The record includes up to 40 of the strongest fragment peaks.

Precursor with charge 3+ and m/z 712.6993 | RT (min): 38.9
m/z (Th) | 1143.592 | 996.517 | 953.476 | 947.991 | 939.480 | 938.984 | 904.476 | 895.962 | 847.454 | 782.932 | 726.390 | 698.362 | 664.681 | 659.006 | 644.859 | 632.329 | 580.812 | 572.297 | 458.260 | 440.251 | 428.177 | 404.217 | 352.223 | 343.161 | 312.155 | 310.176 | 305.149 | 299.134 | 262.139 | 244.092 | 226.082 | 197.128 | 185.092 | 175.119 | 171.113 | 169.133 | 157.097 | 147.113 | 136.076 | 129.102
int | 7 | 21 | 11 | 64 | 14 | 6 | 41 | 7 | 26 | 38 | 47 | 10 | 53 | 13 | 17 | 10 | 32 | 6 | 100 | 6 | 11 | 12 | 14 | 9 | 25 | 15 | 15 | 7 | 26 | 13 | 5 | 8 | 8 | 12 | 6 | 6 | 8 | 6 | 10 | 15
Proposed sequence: [Carbamyl]-TPSNELYKPLRAEGTNFR 0.99
Modifications: carbamylation on the N-terminus
Molecular formula: C93H146N28O30
Precursor mass error: +0.0 ppm
Cleavages seen: 9 of 17
Taxon: Homo sapiens
Neutral mass: 2135.076 Da
Order taken from the database: P9-F17
Peak identities:
  136.076 imm. Y
  157.097 int. PS-CO
  175.119 y1+
  185.092 int. PS
  226.082 int. NE-H2O
  244.092 int. NE
  299.134 int. PSN
  428.177 int. PSNE
  572.297 y10-NH3++
  580.812 y10++
  632.329 y16+++
  644.859 y11++
  664.681 y17+++
  726.390 y12++
  782.932 y13++
  847.454 y14++
  895.962 y15-NH3++
  904.476 y15++
  938.984 y16-H2O++
  939.480 y16-NH3++
  947.991 y16++
  996.517 y17++
  1143.592 y10-NH3+

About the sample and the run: Species: Homo sapiens. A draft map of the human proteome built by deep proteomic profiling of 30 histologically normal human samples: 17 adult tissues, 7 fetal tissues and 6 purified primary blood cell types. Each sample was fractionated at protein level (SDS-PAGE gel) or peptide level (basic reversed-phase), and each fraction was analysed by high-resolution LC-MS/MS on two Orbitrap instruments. Recorded for this sample: clinical group: histologically normal; time: adult; material: natural killer cells; extract: basic reversed-phase peptide fractionation; method: basic reversed-phase fractionation, LTQ Orbitrap Elite; fraction: 11. Peptides were generated by digestion with trypsin. Fragmentation used: HCD.